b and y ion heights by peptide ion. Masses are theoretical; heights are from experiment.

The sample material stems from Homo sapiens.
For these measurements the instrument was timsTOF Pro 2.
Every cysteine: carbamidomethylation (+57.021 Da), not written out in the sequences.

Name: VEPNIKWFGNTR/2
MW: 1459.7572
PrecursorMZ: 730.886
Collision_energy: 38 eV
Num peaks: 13
229.118 18 b2
390.210 100 y3
440.214 38 b4
447.231 16 y4
553.298 67 b5
594.299 72 y5
780.379 74 y6
908.474 64 y7
1014.541 71 b8
1021.558 18 y8
1135.601 16 y9
1232.653 79 y10
1361.696 97 y11

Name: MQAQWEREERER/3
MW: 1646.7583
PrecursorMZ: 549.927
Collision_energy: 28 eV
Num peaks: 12
295.156 90 y4++
304.162 35 y2
437.728 76 y6++
589.305 28 y4
595.289 30 y8++
645.281 14 b5
659.318 100 y9++
672.809 14 b10++
694.837 94 y10++
758.866 15 y11++
1059.468 52 b8
1344.611 14 b10

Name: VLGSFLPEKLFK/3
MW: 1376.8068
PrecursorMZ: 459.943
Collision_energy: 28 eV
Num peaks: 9
270.181 29 b3
294.181 75 y2
407.265 16 y3
535.360 51 y4
583.334 59 y10++
616.358 14 b11++
664.403 58 y5
761.456 100 y6
874.540 32 y7

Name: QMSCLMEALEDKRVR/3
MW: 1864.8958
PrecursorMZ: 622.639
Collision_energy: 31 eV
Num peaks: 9
458.272 67 y7++
493.791 35 y8++
558.312 67 y9++
558.383 15 y4
623.832 100 y10++
680.374 99 y11++
760.390 60 y12++
802.453 44 y6
803.906 92 y13++

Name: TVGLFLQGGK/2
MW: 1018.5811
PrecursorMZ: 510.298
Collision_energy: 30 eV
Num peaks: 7
261.156 100 y3
389.214 26 y4
502.298 14 y5
649.367 77 y6
762.451 14 y7
819.472 86 y8
918.541 96 y9

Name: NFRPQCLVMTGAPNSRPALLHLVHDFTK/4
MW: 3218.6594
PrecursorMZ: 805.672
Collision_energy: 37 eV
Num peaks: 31
395.229 15 y3
402.185 61 b6++
418.220 81 b3
458.727 67 b7++
498.767 67 y8++
508.261 81 b8++
510.256 81 y4
555.309 65 y9++
573.781 14 b9++
624.305 67 b10++
643.331 57 b5
647.315 49 y5
652.816 68 b11++
746.383 51 y6
803.362 49 b6
859.467 31 y7
916.446 54 b7
923.010 65 y16++
958.529 71 y17++
987.039 100 y18++
996.526 32 y8
999.493 36 b18++
1015.514 35 b8
1037.563 14 y19++
1056.036 15 b19++
1103.083 85 y20++
1112.578 35 b20++
1146.555 15 b9
1152.618 68 y21++
1209.160 47 y22++
1375.661 17 b12

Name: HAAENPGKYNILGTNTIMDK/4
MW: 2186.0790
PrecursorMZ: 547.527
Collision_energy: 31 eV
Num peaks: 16
209.103 15 b2
262.140 100 y2
361.181 74 y6++
393.180 67 y3
409.183 98 b4
484.733 83 b9++
506.264 58 y4
523.226 54 b5
541.754 81 b10++
607.312 29 y5
620.279 58 b6
677.300 40 b7
721.355 34 y6
822.403 12 y7
879.424 38 y8
968.458 15 b9

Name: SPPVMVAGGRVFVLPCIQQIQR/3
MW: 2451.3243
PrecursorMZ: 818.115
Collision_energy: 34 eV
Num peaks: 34
282.145 11 b3
303.178 55 y2
381.213 50 b4
393.235 49 y6++
416.262 26 y3
476.755 25 b10++
512.254 42 b5
521.777 86 y8++
526.289 43 b11++
544.320 63 y4
578.319 41 y9++
599.824 39 b12++
611.322 56 b6
649.358 50 b13++
672.379 10 y5
682.359 38 b7
705.900 56 b14++
785.463 35 y6
828.972 66 y13++
857.483 10 y14++
885.993 11 y15++
921.512 62 y16++
945.493 27 y7
971.046 31 y17++
1036.566 50 y18++
1042.546 100 y8
1051.572 58 b11
1086.101 20 y19++
1134.627 61 y20++
1155.630 12 y9
1198.640 10 b12
1297.708 21 b13
1401.767 19 y11
1410.793 11 b14

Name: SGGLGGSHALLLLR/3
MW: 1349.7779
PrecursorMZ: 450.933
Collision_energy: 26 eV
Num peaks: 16
288.203 27 y2
401.287 12 y3
418.279 37 y7++
461.795 44 y8++
490.306 25 y9++
514.371 48 y4
518.817 82 y10++
575.359 27 y11++
603.870 25 y12++
627.455 66 y5
632.380 41 y13++
698.492 100 y6
835.551 37 y7
922.583 21 y8
979.605 18 y9
1036.626 23 y10

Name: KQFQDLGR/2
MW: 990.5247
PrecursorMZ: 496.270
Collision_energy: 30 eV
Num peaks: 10
232.140 49 y2
345.224 100 y3
404.229 84 b3
460.251 62 y4
532.288 24 b4
588.310 18 y5
647.315 32 b5
735.378 46 y6
817.420 11 b7
863.437 10 y7

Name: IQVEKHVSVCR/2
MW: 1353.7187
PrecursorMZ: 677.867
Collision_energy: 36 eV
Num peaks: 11
242.150 31 b2
434.218 13 y3
470.261 33 b4
521.250 68 y4
620.318 100 y5
757.377 32 y6
834.483 12 b7
885.472 13 y7
1014.515 73 y8
1020.584 27 b9
1113.583 55 y9

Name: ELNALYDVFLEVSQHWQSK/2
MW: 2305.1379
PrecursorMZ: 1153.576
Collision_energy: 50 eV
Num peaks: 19
357.177 61 b3
362.203 67 y3
428.214 84 b4
541.298 20 b5
685.342 59 y5
704.361 20 b6
813.400 82 y6
819.388 90 b7
900.432 100 y7
918.457 82 b8
1065.525 24 b9
1128.543 22 y9
1178.609 43 b10
1241.627 82 y10
1307.652 22 b11
1388.696 88 y11
1487.764 43 y12
1493.752 65 b13
1602.791 55 y13

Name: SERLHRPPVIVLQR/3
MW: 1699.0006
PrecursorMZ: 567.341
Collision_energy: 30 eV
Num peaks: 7
303.178 33 y2
412.771 32 y7++
416.262 64 y3
515.330 100 y4
628.414 65 y5
727.482 21 y6
876.480 17 b7